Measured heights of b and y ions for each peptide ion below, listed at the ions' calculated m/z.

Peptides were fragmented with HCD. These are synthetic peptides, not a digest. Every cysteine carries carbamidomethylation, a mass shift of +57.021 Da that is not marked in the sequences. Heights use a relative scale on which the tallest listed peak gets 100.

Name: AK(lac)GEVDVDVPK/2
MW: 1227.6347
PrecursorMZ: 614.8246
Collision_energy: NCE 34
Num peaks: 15
147.113 44 y_1
244.166 100 y_2
272.160 47 b_2
329.182 25 b_3
343.234 20 y_3
458.225 9 b_4
458.261 16 y_4
557.293 4 b_5
557.329 13 y_5
579.306 7 y_10²⁺
672.356 17 y_6
771.425 19 y_7
886.415 4 b_8
900.467 9 y_8
957.489 92 y_9

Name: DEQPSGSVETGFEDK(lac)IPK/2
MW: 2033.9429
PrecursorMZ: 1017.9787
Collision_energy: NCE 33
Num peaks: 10
147.113 17 y_1
244.166 100 y_2
245.077 50 b_2
373.135 26 b_3
557.366 15 y_4
831.915 42 y_15²⁺
1005.525 23 y_8
1106.573 18 y_9
1235.615 44 y_10
1662.822 32 y_15

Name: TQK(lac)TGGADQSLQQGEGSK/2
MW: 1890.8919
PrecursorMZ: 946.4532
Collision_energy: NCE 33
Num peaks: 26
147.113 13 y_1
230.114 62 b_2
234.145 9 y_2
291.166 46 y_3
420.209 15 y_4
430.230 92 b_3
477.230 78 y_5
531.277 14 b_4
605.289 52 y_6
645.320 3 b_6
681.318 2 y_14²⁺
733.348 45 y_7
801.374 1 b_15²⁺
831.384 3 b_8
831.900 5 y_16²⁺
846.432 29 y_8
933.464 47 y_9
959.443 2 b_9
1046.475 3 b_10
1061.522 32 y_10
1176.549 41 y_11
1247.586 21 y_12
1304.608 29 y_13
1361.629 100 y_14
1462.677 85 y_15
1662.793 21 y_16

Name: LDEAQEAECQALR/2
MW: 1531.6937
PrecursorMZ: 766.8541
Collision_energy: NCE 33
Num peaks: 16
175.119 36 y_1
229.118 51 b_2
288.203 14 y_2
358.161 33 b_3
359.240 8 y_3
429.198 19 b_4
487.299 15 y_4
557.257 5 b_5
647.329 39 y_5
776.372 47 y_6
847.409 98 y_7
976.452 100 y_8
1104.510 67 y_9
1175.547 38 y_10
1304.590 10 y_11
1419.617 9 y_12